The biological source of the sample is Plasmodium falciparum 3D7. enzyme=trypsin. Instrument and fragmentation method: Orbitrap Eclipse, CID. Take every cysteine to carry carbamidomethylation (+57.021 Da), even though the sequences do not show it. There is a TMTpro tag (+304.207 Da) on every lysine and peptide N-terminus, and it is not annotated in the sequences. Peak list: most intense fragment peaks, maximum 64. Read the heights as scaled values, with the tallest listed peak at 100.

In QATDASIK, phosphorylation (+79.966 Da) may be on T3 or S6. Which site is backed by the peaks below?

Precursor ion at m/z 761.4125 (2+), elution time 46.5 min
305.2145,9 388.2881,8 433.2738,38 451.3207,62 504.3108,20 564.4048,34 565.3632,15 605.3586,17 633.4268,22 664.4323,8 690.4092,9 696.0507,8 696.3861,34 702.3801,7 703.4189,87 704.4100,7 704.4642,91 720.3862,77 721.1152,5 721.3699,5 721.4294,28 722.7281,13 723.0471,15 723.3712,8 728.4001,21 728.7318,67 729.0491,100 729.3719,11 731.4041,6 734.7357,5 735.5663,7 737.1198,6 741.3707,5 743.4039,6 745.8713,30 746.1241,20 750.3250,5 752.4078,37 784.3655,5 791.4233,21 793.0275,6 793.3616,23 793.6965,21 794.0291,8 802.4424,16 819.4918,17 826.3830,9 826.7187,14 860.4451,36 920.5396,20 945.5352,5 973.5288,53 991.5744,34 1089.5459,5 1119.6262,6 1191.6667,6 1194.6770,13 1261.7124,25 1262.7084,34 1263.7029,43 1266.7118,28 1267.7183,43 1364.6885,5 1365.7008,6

b3 at 605.3586, b4 at 720.3862 and b5 at 791.4233: consistent with S6, not with T3. Position of the modification: S6. Written out: QATDAS[+79.9663]IK.

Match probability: 99%
Annotated peaks: y1 +K at 451.3207, y2 +I at 564.4048, y3 +S[+79.9663] at 731.4041, y4 +A at 802.4424, y7 +ATD at 1089.5459, b1 +Q at 433.2738, b2 +A at 504.3108, b3 +T at 605.3586, b4 +D at 720.3862, b5 +A at 791.4233, y3-98 at 633.4268, y4-98 at 704.4642, y5-98 at 819.4918, y6-98 at 920.5396, y7-98 at 991.5744, b4-18 at 702.3801, b6-98 at 860.4451, b7-98 at 973.5288, precursor-18^2 at 752.4078, whole tag at 305.2145